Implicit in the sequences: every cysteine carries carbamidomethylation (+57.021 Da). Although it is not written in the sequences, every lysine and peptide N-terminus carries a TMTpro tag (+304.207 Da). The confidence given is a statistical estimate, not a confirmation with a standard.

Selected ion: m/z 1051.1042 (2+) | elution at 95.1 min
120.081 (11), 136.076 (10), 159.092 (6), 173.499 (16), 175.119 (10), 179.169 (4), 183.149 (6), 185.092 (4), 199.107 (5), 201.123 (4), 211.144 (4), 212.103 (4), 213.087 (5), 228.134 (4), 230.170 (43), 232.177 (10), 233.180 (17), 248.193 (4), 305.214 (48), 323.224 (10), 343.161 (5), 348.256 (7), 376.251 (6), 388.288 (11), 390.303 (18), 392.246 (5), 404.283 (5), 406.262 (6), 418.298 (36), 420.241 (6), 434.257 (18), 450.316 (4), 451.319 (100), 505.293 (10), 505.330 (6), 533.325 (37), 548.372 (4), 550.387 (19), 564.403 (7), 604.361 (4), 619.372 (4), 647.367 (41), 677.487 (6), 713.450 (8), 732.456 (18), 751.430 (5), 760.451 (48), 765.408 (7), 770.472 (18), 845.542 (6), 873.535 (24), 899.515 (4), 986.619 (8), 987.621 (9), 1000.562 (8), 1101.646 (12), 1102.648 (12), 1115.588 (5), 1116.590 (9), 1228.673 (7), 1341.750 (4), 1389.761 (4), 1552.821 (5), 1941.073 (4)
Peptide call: LDNLLLDTEGYVK (99%)
Modifications: only the fixed ones; Theoretical neutral mass: 2100.1964 Da; Precursor mass error: -1.2 ppm; Backbone bonds with an ion: 12 of 12; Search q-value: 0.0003; From protein: Serine/threonine-protein kinase N1 (Pkn1, Q63433); Order not fixed by the main ion series: none
Ions assigned: 136.076 -> imm Y | 228.134 -> int NL | 305.214 -> cleaved tag | 343.161 -> int DNL | 390.303 -> a(1) | 418.298 -> b(1) | 451.319 -> y(1) | 505.330 -> a(2) | 533.325 -> b(2) | 550.387 -> y(2) | 619.372 -> a(3) | 647.367 -> b(3) | 713.450 -> y(3) | 732.456 -> a(4) | 760.451 -> b(4) | 770.472 -> y(4) | 845.542 -> a(5) | 873.535 -> b(5) | 899.515 -> y(5) | 986.619 -> b(6) | 987.621 -> b(6) iso1 | 1000.562 -> y(6) | 1101.646 -> b(7) | 1102.648 -> b(7) iso1 | 1115.588 -> y(7) | 1228.673 -> y(8) | 1341.750 -> y(9)

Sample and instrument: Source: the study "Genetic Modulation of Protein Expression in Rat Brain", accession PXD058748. Biological source: Rattus norvegicus. Recorded for this sample: material: whole brain. The protein sample was treated with trypsin for digestion. Data were collected with HCD fragmentation on Orbitrap Fusion.